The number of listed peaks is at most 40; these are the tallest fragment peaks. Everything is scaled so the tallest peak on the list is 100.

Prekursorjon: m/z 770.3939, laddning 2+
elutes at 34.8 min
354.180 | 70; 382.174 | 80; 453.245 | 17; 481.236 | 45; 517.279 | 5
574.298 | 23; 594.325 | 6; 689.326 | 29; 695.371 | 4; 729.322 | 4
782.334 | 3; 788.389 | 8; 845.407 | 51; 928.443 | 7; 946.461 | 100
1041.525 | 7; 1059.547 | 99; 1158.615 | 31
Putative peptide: (-17.03)-QGGGVVITGVDGGGNAAK, probability 90%
Formula: C64H106N20O24
Error: +2.8 ppm
Intensity explained: 99%
Backbone bonds with an ion: 8 of 17
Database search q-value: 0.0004
Residues the ladder does not order: Q1-V5, G13-K18
Marked peaks:
- a5, 354.180
- b5, 382.174
- a6, 453.245
- b6, 481.236
- y6, 517.279
- y7, 574.298
- b7, 594.325
- y8, 689.326
- b8, 695.371
- y9, 788.389
- y10, 845.407
- y11-H2O, 928.443
- y11, 946.461
- y12-H2O, 1041.525
- y12, 1059.547
- y13, 1158.615

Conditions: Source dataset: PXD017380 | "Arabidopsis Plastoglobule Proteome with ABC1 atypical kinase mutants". The sample derives from Arabidopsis thaliana. The digesting enzyme was trypsin. The experiment used Q Exactive as its mass spectrometer.